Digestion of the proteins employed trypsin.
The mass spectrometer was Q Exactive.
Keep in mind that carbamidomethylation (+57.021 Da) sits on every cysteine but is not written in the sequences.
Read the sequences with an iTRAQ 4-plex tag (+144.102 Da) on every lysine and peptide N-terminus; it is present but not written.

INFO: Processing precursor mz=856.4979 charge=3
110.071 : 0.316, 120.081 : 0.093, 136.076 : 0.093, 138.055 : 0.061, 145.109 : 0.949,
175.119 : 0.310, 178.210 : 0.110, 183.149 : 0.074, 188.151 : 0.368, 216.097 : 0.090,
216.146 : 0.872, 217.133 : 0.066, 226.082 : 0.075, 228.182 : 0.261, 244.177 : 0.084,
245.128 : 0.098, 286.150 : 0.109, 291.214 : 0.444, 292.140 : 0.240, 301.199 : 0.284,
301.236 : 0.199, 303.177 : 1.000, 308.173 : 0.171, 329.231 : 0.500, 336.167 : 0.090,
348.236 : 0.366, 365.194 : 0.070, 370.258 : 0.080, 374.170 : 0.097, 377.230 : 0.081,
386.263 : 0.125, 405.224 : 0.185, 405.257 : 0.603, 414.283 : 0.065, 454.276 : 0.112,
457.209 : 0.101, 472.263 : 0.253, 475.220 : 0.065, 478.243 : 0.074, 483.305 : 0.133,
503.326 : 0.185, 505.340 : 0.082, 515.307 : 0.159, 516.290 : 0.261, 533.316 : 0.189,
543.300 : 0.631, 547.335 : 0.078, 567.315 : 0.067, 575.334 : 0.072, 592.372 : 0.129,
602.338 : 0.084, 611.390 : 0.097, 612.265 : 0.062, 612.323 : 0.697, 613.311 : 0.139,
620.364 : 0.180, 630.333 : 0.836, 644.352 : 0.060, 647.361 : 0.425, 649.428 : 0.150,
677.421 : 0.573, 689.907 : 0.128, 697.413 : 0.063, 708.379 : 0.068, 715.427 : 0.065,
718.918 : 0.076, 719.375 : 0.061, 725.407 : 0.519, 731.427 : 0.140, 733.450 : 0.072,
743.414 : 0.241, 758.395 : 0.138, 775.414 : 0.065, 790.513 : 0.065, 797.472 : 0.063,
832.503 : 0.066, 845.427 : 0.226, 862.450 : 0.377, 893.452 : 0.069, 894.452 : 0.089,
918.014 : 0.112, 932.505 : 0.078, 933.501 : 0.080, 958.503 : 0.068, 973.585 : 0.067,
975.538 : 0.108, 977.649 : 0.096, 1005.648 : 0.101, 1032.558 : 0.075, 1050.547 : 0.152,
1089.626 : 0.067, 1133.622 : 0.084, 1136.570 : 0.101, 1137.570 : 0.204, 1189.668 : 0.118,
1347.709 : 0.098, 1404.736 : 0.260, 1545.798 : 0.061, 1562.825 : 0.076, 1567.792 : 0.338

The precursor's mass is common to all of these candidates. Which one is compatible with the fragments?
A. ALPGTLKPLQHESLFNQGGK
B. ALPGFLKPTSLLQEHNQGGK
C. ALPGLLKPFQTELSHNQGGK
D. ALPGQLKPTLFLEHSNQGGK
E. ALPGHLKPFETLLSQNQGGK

E. Matches among the b and y ions: 8 for A, 8 for B, 9 for C, 8 for D and 19 for E.

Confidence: high, 90%
Peak annotations: H immonium at 110.071; F immonium at 120.081; whole tag at 145.109; a1 at 188.151; int SQ at 216.097; b1 at 216.146; int PF-CO at 217.133; int PF at 245.128; y1 at 291.214; int PGH at 292.140; a2 at 301.236; int GHL at 308.173; b2 at 329.231; y2 at 348.236; int KP at 370.258; int PFE at 374.170; int LPGH at 405.224; y3 at 405.257; int PFET at 475.220; b4 at 483.305; b7 2+ at 503.326; y4-H2O at 515.307; y4-NH3 at 516.290; y4 at 533.316; a5 at 592.372; b5 at 620.364; y5-NH3 at 630.333; y5 at 647.361; int PGHLK at 677.421; b10 2+ at 689.907; b11-H2O 2+ at 731.427; b6 at 733.450; y6-NH3 at 758.395; y6 at 775.414; y7-NH3 at 845.427; y7 at 862.450; y14 2+ at 918.014; y8-NH3 at 958.503; y8 at 975.538; a7 at 977.649; b7 at 1005.648; y10 at 1189.668; y13-NH3 at 1545.798; y13 at 1562.825